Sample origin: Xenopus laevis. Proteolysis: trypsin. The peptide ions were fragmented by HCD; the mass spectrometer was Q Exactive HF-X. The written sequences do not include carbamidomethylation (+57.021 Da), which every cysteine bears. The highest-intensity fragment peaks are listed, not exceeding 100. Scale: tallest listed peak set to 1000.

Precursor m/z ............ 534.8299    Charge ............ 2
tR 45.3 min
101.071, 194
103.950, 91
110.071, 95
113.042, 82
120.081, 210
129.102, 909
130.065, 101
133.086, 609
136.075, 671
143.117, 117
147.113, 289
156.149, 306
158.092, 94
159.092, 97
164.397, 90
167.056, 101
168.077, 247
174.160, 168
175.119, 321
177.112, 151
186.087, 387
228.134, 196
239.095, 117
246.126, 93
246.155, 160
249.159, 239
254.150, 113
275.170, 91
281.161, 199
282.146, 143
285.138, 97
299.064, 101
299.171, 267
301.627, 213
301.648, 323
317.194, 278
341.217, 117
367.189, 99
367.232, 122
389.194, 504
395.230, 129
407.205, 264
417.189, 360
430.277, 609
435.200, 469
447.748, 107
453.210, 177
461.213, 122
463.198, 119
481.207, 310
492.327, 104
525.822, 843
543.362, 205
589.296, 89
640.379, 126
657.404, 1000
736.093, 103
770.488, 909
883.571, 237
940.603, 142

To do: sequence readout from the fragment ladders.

The 2+ precursor at m/z 534.8299 corresponds to a neutral mass of 1067.645 Da.

The y-ion series, read from the C-terminus, with a start of 19.018 (water plus a proton):
y1 175.119: +156.101 = R
y2 246.155: +71.036 = A
y3 317.194: +71.039 = A
y4 430.277: +113.083 = L/I
y5 543.362: +113.085 = L/I
y6 657.404: +114.042 = N
y7 770.488: +113.084 = L/I
y8 883.571: +113.083 = L/I
Gap from the last y ion to MH+: 185.08 = a gap that could be A + N, or G + Q

From a start of one proton (1.007), the b ions read from the N-terminal end:
b2 186.087: +185.080 = a gap that could be A + N, or G + Q
b3 299.171: +113.084 = L/I

Combined: [185.080]LLNLLAAR. These steps give only the mass of each gap. L = Leu or Ile.

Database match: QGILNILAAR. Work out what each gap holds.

The gap of 185.080 is QG, calculated 185.080.
Peptide mass: 1067.645 Da (calculated).

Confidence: almost certain, 99%
Peaks accounted for: y6 = 657.404 | y7 = 770.488 | precursor-18^2+ = 525.822 | y4 = 430.277 | b2 = 186.087 | y1 = 175.119 | y3 = 317.194 | b3 = 299.171 | b2-18 = 168.077 | y8 = 883.571 | y5 = 543.362 | b3-18 = 281.161 | internal LN = 228.134 | a1 = 101.071 | y2 = 246.155 | b3-17 = 282.146 | b4-17 = 395.230 | y6-17 = 640.379 | internal ILN = 341.217 | a2 = 158.092